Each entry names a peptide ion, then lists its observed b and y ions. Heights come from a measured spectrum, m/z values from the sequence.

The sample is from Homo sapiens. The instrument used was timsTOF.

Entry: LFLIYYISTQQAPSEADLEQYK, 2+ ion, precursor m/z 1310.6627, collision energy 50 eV
310.176	91	y2
438.235	83	y3
567.277	89	y4
813.455	67	b6
926.539	76	b7
995.468	69	y8
1013.571	48	b8
1179.553	100	y10
1250.590	100	y11
1378.649	34	y12
1694.787	40	y15

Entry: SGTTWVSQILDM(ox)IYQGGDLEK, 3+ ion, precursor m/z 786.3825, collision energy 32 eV
533.235	22	b5
618.309	31	y6
632.304	100	b6
746.368	24	y7
755.877	81	y13^2
863.422	32	y15^2
909.431	41	y8
912.956	30	y16^2

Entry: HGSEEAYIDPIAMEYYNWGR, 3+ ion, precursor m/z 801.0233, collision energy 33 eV
232.140	30	y2
387.656	37	b7^2
411.162	21	b4
418.220	21	y3
429.698	36	y6^2
444.198	26	b8^2
494.220	25	y7^2
501.712	40	b9^2
532.263	36	y4
540.205	27	b5
550.238	71	b10^2
559.740	21	y8^2
595.258	40	y9^2
606.780	21	b11^2
611.242	27	b6
642.299	34	b12^2
651.800	10	y10^2
695.326	15	y5
700.327	37	y11^2
707.819	26	b13^2
757.840	30	y12^2
772.340	25	b14^2
774.305	40	b7
853.872	21	b15^2
858.389	19	y6
887.389	23	b8
935.404	19	b16^2
987.432	45	y7
1002.416	100	b9
1085.465	37	b18^2
1099.469	14	b10
1118.472	15	y8
1189.510	13	y9
1212.553	42	b11
1283.590	14	b12
1302.594	11	y10
1399.646	29	y11
1414.631	9	b13
1514.673	22	y12
1543.673	12	b14